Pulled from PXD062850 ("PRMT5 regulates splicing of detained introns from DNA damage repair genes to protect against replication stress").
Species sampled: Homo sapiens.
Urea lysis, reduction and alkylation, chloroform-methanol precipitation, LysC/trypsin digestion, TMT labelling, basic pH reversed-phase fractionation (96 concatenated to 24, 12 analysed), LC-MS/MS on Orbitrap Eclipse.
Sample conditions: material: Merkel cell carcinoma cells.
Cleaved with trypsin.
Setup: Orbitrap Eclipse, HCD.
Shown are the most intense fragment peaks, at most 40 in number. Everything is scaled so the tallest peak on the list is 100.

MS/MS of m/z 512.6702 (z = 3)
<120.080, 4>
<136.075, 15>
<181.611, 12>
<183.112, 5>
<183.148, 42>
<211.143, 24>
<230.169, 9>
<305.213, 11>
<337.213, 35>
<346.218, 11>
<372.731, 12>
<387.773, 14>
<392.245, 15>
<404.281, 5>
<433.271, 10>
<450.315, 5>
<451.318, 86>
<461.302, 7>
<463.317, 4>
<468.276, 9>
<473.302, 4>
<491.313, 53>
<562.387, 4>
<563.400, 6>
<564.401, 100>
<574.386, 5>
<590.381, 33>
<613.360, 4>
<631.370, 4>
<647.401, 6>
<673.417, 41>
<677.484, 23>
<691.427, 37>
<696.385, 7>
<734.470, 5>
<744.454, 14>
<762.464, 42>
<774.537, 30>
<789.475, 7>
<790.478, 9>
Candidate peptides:
1. (+304.21)-SVVTAPIIK(+304.21), probability 99%
Elemental formula: C59[13C]14H128N12[15N]4O18
Share of listed intensity explained: 76%
Species: Homo sapiens
Order not shown by the fragments: none
Peak annotations:
<120.080, 4> (?)
<136.075, 15> (?)
<181.611, 12> (?)
<183.112, 5> (?)
<183.148, 42> (int. PI-CO)
<211.143, 24> (int. PI)
<230.169, 9> (?)
<305.213, 11> (cleaved tag)
<337.213, 35> (?)
<346.218, 11> (?)
<372.731, 12> (?)
<387.773, 14> (y4++)
<392.245, 15> (b1)
<404.281, 5> (?)
<433.271, 10> (?)
<450.315, 5> (?)
<451.318, 86> (y1)
<461.302, 7> (?)
<463.317, 4> (a2)
<468.276, 9> (?)
<473.302, 4> (b2-H2O)
<491.313, 53> (b2)
<562.387, 4> (a3)
<563.400, 6> (?)
<564.401, 100> (y2)
<574.386, 5> (?)
<590.381, 33> (b3)
<613.360, 4> (?)
<631.370, 4> (?)
<647.401, 6> (?)
<673.417, 41> (b4-H2O)
<677.484, 23> (y3)
<691.427, 37> (b4)
<696.385, 7> (?)
<734.470, 5> (a5)
<744.454, 14> (b5-H2O)
<762.464, 42> (b5)
<774.537, 30> (y4)
<789.475, 7> (?)
<790.478, 9> (?)